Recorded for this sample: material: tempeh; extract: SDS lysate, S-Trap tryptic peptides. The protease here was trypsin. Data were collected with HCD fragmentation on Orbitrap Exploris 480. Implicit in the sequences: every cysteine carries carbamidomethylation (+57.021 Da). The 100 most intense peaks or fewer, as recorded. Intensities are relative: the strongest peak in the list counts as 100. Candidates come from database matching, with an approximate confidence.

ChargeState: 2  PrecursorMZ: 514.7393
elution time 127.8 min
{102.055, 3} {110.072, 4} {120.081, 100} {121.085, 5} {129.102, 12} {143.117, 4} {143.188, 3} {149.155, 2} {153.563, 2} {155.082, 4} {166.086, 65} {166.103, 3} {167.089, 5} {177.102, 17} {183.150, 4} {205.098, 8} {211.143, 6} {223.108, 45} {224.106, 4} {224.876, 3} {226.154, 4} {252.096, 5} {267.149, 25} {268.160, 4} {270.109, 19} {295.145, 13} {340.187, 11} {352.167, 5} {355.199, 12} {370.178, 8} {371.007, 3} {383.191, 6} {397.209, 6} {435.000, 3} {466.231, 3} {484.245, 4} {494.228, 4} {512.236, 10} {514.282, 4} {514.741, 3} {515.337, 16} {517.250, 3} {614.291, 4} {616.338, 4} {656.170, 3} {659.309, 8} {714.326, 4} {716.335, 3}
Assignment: DGPLEFFGF (confidence 99%)
Modified residues: none
Chemical formula: C51H65N9O14
Precursor error: -1.0 ppm
Share of listed intensity explained: 78%
Cleavages seen: 6 of 8
Measured neutral mass: 1027.464 Da
Specificity: one end was not made by the enzyme
Fragment matches:
- immonium F, 120.081
- y1, 166.086
- y2, 223.108
- int FF-CO, 267.149
- b3, 270.109
- int FF, 295.145
- a4, 355.199
- int PLE, 340.187
- b5, 512.236
- y3, 370.178
- y2-H2O, 205.098
- b6, 659.309
- int PL, 211.143
- int GPLE, 397.209
- b4, 383.191
- b3-H2O, 252.096
- y3-H2O, 352.167
- y1 isotope, 167.089
- immonium F isotope, 121.085
- a5, 484.245
- b5-H2O, 494.228
- int GP, 155.082
- int PL-CO, 183.150
- y4, 517.250
- parent(2+), 514.741
- immonium E, 102.055